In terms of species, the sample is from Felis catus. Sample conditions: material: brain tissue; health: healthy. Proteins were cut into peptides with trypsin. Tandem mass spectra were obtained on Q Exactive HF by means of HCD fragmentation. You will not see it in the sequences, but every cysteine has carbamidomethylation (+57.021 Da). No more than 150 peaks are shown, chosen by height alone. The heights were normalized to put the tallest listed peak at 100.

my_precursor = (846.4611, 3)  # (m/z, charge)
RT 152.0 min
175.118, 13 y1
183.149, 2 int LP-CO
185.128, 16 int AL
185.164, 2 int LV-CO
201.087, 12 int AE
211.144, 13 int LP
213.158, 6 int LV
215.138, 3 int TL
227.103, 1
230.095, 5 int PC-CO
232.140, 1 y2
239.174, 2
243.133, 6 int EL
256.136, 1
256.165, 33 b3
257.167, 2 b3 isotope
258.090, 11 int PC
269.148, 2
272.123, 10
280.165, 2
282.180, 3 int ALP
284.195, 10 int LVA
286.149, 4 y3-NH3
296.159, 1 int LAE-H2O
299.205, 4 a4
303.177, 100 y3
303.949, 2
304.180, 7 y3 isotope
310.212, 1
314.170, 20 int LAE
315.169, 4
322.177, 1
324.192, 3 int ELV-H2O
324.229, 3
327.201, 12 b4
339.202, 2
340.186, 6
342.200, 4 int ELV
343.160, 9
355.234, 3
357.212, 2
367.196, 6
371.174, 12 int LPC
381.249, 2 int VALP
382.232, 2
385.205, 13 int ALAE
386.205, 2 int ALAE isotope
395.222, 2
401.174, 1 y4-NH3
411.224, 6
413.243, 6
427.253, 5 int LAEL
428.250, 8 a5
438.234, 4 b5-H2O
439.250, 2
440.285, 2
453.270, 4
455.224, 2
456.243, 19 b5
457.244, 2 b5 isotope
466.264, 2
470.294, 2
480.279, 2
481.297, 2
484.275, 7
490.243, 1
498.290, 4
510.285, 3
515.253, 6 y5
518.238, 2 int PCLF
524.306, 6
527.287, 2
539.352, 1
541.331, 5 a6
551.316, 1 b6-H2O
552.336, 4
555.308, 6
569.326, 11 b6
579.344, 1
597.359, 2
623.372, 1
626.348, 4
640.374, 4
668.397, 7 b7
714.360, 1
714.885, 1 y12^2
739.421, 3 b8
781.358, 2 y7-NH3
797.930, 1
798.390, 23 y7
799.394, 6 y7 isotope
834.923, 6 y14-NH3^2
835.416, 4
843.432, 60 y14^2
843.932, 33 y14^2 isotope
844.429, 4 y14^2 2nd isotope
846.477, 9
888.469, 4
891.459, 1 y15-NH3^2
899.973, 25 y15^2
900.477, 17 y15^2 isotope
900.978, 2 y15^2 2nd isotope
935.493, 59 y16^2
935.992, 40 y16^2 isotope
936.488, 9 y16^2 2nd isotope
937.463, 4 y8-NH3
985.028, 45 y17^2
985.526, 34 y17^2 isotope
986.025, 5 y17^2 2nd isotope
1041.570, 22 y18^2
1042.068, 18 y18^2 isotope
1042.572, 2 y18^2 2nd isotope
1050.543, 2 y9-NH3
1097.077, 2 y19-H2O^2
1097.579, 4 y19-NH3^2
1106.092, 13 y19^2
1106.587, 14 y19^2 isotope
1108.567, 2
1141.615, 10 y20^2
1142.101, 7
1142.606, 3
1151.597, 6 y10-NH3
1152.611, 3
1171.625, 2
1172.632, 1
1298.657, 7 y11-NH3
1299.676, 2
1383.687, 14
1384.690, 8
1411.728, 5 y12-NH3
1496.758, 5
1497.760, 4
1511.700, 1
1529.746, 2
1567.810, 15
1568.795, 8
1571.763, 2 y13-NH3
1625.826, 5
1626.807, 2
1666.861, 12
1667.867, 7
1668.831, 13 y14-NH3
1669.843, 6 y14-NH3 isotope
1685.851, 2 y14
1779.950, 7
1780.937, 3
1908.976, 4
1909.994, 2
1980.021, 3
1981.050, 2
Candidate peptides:
1) AALAELVALPCLFTLRPWPDAGR, 0.99
Error: -0.4 ppm | Explained intensity: 76% | Bond coverage: 13 of 22 | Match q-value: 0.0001 | Protein's organism: Felis catus